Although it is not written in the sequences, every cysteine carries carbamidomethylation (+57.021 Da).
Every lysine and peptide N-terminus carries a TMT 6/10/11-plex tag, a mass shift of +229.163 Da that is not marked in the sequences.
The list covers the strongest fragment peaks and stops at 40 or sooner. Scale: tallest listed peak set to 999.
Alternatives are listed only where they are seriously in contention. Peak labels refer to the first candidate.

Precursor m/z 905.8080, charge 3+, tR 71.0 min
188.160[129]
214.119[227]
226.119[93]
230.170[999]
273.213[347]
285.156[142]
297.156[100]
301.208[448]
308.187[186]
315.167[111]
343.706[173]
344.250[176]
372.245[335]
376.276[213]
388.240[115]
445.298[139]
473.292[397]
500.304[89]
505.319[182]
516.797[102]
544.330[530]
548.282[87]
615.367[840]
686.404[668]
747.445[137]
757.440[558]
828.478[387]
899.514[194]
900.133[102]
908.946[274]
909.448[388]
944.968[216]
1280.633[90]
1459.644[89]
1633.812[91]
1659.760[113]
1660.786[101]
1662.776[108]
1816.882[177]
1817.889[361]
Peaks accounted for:
ion	m/z
y1 +K	376.276
y2 +E	505.319
y4 +LE	747.445
y6^2+ +ER	516.797
y16	1816.882
y16^2+	908.946
b1 +A	301.208
b2 +A	372.245
b3 +T	473.292
b4 +A	544.330
b5 +A	615.367
b6 +A	686.404
b7 +A	757.440
b8 +A	828.478
b9 +A	899.514
a1	273.213
a2	344.250
a3	445.298
parent-NH3^3+	900.133
internal-AAA	214.119
internal-AAAA	285.156
internal-ATAA	315.167
intact tag	230.170
y16^2+ isotope	909.448
y16 isotope	1817.889
Leading candidate: AATAAAAAAPSGGGGGGEEERLEEK (99%)
PTMs: only the fixed ones
Chemical formula: C107[13C]8H189N31[15N]2O42
Calculated monoisotopic mass: 2714.3877 Da
Precursor mass error: +5.3 ppm
Share of listed intensity explained: 83%
Measured neutral mass: 2714.402 Da
Cleavage: one end was not made by the enzyme

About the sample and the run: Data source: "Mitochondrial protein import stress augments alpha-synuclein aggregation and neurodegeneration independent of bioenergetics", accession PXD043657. Sample species: Mus musculus. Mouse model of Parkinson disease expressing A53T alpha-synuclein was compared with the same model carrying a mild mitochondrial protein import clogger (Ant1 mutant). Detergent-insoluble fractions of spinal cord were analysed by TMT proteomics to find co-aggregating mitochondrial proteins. For digestion, trypsin was used. Source instrument: Orbitrap Fusion Lumos.